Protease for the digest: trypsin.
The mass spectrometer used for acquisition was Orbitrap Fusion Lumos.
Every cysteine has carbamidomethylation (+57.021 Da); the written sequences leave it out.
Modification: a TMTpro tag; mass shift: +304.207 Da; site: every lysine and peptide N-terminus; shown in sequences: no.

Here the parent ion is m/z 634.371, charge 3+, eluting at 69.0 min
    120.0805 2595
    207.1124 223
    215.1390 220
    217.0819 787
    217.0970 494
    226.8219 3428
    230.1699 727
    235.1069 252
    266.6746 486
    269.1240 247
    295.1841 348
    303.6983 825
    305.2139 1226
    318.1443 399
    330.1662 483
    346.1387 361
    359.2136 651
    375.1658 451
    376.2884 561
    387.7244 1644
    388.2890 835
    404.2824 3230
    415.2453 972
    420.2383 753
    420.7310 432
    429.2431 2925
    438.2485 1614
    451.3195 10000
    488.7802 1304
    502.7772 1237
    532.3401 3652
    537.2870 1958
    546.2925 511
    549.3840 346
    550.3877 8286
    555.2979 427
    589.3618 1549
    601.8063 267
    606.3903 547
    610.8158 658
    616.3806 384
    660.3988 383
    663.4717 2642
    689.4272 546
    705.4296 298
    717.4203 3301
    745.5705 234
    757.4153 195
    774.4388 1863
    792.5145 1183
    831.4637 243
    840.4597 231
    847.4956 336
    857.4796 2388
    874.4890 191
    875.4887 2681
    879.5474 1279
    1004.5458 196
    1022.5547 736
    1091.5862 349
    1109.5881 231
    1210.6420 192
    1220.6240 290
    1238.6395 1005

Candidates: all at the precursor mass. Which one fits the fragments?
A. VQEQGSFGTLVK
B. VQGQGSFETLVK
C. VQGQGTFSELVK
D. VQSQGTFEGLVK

Answer C: VQGQGTFSELVK.

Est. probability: 99%
Ion assignments:
120.0805 → imm(F)
207.1124 → int FS-CO
217.0819 → int SE
217.0970 → int FS-H2O
235.1069 → int FS
305.2139 → intact tag
330.1662 → int SEL
376.2884 → a1
404.2824 → b1
438.2485 → y9+++
451.3195 → y1
532.3401 → b2
550.3877 → y2
589.3618 → b3
663.4717 → y3
689.4272 → a4
717.4203 → b4
757.4153 → b5-NH3
774.4388 → b5
792.5145 → y4
847.4956 → a6
857.4796 → b6-H2O
875.4887 → b6
879.5474 → y5
1004.5458 → b7-H2O
1022.5547 → b7
1091.5862 → b8-H2O
1109.5881 → b8
1210.6420 → a9
1220.6240 → b9-H2O
1238.6395 → b9